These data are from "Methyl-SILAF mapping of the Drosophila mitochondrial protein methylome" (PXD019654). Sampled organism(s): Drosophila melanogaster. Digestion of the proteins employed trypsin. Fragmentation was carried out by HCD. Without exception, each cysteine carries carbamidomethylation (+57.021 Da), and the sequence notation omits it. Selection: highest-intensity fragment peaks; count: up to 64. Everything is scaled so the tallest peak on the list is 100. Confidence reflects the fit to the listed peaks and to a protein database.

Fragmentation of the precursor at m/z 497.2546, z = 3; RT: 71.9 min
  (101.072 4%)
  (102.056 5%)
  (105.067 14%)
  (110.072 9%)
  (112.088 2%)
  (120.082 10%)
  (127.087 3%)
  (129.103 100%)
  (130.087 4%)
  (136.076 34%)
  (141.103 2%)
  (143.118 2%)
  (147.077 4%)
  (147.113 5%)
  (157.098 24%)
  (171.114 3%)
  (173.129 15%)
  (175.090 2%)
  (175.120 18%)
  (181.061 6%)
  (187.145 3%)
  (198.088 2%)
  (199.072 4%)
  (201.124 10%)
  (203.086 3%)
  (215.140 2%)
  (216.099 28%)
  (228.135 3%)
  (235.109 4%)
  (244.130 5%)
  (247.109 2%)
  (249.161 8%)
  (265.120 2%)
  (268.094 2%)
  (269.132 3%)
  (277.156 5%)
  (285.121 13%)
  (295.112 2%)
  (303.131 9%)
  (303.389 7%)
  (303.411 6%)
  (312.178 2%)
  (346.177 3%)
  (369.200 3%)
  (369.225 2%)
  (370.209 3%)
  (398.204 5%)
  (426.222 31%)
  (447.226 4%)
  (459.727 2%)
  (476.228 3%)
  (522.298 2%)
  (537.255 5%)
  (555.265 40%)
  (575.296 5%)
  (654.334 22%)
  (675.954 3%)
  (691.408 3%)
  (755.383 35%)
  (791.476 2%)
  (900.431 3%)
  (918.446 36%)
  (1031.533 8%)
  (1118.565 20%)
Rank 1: GVSQSLYTVEGGHR (99%)
PTMs: none; Chemical formula: C63H100N20O22; Calculated mass: 1488.7321 Da; Matched intensity: 80%; From protein: Prohibitin (Phb2, A8DYI6); Organism: Drosophila melanogaster; Specificity: one end was not made by the enzyme
Assignments:
  (101.072 4%) immonium Q
  (102.056 5%) immonium E
  (105.067 14%) none
  (110.072 9%) immonium H
  (112.088 2%) immonium R-17
  (120.082 10%) none
  (127.087 3%) none
  (129.103 100%) a2
  (130.087 4%) none
  (136.076 34%) immonium Y
  (141.103 2%) none
  (143.118 2%) none
  (147.077 4%) none
  (147.113 5%) none
  (157.098 24%) b2
  (171.114 3%) none
  (173.129 15%) internal SL-28
  (175.090 2%) none
  (175.120 18%) y1
  (181.061 6%) none
  (187.145 3%) none
  (198.088 2%) internal SQ-18
  (199.072 4%) none
  (201.124 10%) internal SL
  (203.086 3%) none
  (215.140 2%) none
  (216.099 28%) internal SQ
  (228.135 3%) none
  (235.109 4%) none
  (244.130 5%) b3
  (247.109 2%) internal YT-18
  (249.161 8%) internal LY-28
  (265.120 2%) internal YT
  (268.094 2%) none
  (269.132 3%) y5-18^2+
  (277.156 5%) internal LY
  (285.121 13%) internal SQS-18
  (295.112 2%) none
  (303.131 9%) internal SQS
  (303.389 7%) none
  (303.411 6%) none
  (312.178 2%) y2
  (346.177 3%) none
  (369.200 3%) y3
  (369.225 2%) none
  (370.209 3%) none
  (398.204 5%) none
  (426.222 31%) y4
  (447.226 4%) none
  (459.727 2%) y8^2+
  (476.228 3%) none
  (522.298 2%) none
  (537.255 5%) y5-18
  (555.265 40%) y5
  (575.296 5%) none
  (654.334 22%) y6
  (675.954 3%) none
  (691.408 3%) none
  (755.383 35%) y7
  (791.476 2%) none
  (900.431 3%) y8-18
  (918.446 36%) y8
  (1031.533 8%) y9
  (1118.565 20%) y10